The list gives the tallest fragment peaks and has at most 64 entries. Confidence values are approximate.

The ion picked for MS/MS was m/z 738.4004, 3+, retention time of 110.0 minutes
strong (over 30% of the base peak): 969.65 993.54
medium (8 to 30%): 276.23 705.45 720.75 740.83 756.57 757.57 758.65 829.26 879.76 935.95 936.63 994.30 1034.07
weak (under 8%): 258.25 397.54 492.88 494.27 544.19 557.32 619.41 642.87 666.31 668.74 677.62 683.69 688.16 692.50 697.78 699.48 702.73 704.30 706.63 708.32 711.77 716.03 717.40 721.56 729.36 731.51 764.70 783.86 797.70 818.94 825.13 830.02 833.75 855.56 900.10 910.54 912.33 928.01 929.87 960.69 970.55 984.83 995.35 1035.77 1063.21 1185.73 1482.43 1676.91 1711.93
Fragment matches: 276.23 [y2 +EK], 731.51 [y6], 1185.73 [y10], 642.87 [y11++ +V], 764.70 [y13++ +NE], 829.26 [y14++ +E], 879.76 [y15++ +T], 935.95 [y16++ +L], 993.54 [y17++ +D], 705.45 [y18+++ +K], 557.32 [b5], 855.56 [b15++], 969.65 [b17++ +LD], 1034.07 [b18++ +E], 258.25 [y2-H2O], 960.69 [b17-H2O++]
Match: VKDLTENEVNALRNILDEK
Probability correct: 99%
PTMs: none
Chemical formula: C94H161N27O34
Precursor error: +4.3 ppm
From protein: Small ribosomal subunit protein uS13 (rpsM, A0A4P9C8H4)
Neutral mass: 2212.179 Da

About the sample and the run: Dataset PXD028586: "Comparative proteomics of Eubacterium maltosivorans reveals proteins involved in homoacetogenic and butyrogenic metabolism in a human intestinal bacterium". The biological material was derived from Eubacterium maltosivorans. Sample conditions: material: cells; time: late exponential phase. Digestion: trypsin. Mass spectrometer LTQ Orbitrap, fragmentation CID. Fragment masses are of low resolution, good to about 0.5 m/z.